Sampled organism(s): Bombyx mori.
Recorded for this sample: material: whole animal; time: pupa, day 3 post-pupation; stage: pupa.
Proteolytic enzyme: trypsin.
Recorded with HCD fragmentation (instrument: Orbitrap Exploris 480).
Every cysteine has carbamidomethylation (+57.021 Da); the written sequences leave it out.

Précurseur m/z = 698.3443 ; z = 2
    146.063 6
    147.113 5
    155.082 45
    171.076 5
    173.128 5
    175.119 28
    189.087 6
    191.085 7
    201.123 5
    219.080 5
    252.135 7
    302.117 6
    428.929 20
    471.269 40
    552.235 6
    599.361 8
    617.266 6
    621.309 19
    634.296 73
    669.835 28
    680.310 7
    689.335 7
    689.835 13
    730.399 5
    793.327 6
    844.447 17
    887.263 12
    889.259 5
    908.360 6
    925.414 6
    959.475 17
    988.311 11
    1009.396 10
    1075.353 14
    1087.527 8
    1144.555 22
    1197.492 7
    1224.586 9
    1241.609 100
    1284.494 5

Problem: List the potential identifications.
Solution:
1) GPPGQDNMKPAQR 0.99

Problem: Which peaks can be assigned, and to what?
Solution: {"b2": 155.082, "y1": 175.119, "b3": 252.135, "y4": 471.269, "y5": 599.361, "y11(2+)": 621.309, "y12(2+)": 669.835, "p-H2O(2+)": 689.335, "p-NH3(2+)": 689.835, "y6": 730.399, "y7": 844.447, "b9": 925.414, "y8": 959.475, "y9": 1087.527, "y10": 1144.555, "y11-NH3": 1224.586, "y11": 1241.609}